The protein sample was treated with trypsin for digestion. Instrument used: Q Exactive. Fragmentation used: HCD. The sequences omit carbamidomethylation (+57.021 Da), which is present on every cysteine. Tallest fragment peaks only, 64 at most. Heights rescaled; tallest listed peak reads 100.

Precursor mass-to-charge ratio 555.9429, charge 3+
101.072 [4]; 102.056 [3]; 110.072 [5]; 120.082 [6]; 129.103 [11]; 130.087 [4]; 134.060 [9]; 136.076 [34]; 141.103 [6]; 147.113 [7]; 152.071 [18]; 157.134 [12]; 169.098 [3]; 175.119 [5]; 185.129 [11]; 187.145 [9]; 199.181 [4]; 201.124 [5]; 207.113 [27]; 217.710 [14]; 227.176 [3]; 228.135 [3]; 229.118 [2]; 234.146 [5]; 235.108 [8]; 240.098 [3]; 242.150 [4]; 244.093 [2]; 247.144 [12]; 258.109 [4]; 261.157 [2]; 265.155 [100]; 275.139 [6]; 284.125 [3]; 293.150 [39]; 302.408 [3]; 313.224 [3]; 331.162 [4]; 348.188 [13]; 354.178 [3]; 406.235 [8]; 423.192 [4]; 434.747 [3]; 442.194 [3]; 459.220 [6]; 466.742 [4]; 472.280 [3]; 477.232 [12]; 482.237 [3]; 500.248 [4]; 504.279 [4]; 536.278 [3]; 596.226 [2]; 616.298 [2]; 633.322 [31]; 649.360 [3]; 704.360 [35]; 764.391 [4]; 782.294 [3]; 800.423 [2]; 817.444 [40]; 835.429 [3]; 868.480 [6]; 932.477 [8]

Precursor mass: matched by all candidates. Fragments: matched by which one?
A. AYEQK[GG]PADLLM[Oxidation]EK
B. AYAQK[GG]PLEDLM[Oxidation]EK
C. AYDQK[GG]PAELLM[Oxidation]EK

A
Ion matches (b and y): 9 for A, 4 for B and 5 for C.

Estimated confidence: 99%
Fragment assignments: 147.113 is y1, 423.192 is y3, 536.278 is y4, 649.360 is y5, 764.391 is y6, 835.429 is y7, 932.477 is y8, 466.742 is y8++, 235.108 is b2, 129.103 is y1-H2O, 130.087 is y1-NH3, 472.280 is y4-CH4SO, 868.480 is y8-CH4SO, 434.747 is y8-CH4SO++, 207.113 is a2, 101.072 is imm(Q), 102.056 is imm(E), 136.076 is imm(Y)